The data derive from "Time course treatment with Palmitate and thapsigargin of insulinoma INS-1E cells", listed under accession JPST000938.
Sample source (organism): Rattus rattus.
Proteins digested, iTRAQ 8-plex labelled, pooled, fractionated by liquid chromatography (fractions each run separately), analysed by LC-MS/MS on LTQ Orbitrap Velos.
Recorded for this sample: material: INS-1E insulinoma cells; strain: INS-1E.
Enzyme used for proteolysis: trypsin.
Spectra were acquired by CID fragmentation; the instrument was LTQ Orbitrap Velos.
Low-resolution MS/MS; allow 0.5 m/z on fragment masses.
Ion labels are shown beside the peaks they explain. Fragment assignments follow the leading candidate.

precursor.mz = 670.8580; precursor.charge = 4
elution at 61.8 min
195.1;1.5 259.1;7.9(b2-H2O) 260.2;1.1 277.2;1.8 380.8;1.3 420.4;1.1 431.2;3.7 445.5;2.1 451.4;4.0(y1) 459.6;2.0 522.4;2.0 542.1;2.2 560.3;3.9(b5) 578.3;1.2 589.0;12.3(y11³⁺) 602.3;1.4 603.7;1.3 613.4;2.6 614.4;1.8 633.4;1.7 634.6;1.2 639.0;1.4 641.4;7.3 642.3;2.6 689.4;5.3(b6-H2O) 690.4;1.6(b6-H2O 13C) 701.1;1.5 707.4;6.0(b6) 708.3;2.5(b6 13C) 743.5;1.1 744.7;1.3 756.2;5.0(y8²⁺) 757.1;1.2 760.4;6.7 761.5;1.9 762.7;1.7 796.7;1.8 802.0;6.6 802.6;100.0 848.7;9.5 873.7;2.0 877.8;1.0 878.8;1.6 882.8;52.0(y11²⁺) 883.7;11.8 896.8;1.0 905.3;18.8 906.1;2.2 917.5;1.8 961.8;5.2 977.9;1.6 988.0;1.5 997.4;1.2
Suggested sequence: (+42.01)-SM(+15.99)PDAM(+15.99)PLPGVGEELK(+304.21)QAK(+304.21)
Posterior probability: 90%
Matched intensity: 31%
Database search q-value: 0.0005